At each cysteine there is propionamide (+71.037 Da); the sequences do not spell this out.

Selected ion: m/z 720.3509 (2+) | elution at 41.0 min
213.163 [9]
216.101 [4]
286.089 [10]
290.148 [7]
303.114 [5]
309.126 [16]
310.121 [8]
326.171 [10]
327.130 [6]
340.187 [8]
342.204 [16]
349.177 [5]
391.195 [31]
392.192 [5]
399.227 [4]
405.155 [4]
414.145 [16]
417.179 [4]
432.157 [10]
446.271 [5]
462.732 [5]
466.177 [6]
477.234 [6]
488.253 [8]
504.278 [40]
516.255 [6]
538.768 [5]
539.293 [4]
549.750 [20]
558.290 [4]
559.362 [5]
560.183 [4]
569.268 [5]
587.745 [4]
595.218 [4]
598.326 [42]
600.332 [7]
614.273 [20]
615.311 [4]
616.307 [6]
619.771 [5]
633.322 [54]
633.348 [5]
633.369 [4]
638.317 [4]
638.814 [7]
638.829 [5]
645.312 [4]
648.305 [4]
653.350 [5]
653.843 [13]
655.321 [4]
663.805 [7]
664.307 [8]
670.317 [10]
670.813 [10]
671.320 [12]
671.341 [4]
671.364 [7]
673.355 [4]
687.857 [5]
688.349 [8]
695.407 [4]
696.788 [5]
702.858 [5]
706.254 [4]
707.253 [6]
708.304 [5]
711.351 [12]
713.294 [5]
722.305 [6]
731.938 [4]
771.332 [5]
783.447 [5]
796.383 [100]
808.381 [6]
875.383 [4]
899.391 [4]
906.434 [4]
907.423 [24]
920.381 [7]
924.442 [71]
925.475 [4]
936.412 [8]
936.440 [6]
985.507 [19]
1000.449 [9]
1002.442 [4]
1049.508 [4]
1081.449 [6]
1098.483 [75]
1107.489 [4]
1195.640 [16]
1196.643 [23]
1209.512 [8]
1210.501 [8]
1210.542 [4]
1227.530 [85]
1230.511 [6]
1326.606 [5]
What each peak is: b2 = 213.16, y2 = 290.15, internal CQ = 303.11, b3 = 342.20, y3 = 391.20, internal ECQ-H2O = 414.15, internal ECQ = 432.16, y7²⁺ = 462.73, internal CQY = 466.18, a4 = 488.25, y4 = 504.28, b4 = 516.26, y8²⁺ = 549.75, internal ECQY = 595.22, y9²⁺ = 614.27, y5-H2O = 615.31, y5 = 633.32, y10²⁺ = 663.81, y10²⁺ iso1 = 664.31, p-H2O²⁺ = 711.35, y6 = 796.38, y7-H2O = 906.43, y7-NH3 = 907.42, y7 = 924.44, b7 = 936.41, b8 = 1049.51, y8-NH3 = 1081.45, y8 = 1098.48, y9-H2O = 1209.51, y9-NH3 = 1210.50, y9 = 1227.53, y10 = 1326.61
ID: LVECQYELTDR
Match probability: 0.99
Calculated mass: 1438.6762 Da
Precursor error: +7.6 ppm
Backbone bonds with an ion: 9 of 10
Neutral mass: 1438.687 Da
Residues whose order the peaks leave open: D10-R11

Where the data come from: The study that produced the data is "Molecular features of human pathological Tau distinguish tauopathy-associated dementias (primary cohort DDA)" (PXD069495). This sample is of Homo sapiens origin. The sample: material: cerebral cortex; clinical group: chronic traumatic encephalopathy; extract: sarkosyl-insoluble fraction. Proteins were proteolysed with trypsin. The spectra were recorded on timsTOF Pro.